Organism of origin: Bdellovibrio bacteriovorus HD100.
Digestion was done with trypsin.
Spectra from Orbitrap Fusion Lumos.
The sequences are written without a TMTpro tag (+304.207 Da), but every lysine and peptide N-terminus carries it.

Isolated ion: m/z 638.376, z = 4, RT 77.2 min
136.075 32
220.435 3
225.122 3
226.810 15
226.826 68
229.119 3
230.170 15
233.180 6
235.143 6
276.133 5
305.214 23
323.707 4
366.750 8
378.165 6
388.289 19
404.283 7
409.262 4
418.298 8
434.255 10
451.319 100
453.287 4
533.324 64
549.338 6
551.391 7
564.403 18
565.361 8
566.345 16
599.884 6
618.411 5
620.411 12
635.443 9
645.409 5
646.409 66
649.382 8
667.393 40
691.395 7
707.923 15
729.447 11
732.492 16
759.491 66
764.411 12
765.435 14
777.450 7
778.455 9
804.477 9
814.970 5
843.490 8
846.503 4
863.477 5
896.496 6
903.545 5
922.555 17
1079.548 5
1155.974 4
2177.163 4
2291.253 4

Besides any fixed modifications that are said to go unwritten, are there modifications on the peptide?
None.

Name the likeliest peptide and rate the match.
VEIIYVDSEKVTDK
Certainty: 0.99

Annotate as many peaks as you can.
136.075,Y immonium
305.214,cleaved tag
378.165,internal YVD
404.283,b1
451.319,y1
533.324,b2
566.345,y2
599.884,y5(2+)
618.411,a3
646.409,b3
649.382,y3-H2O
667.393,y3
707.923,y7(2+)
759.491,b4
764.411,internal DSEK
765.435,y8(2+)
814.970,y9(2+)
896.496,y10(2+)
922.555,b5

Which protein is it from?
CTP synthase (pyrG, Q6MPP0), residues 323 to 336.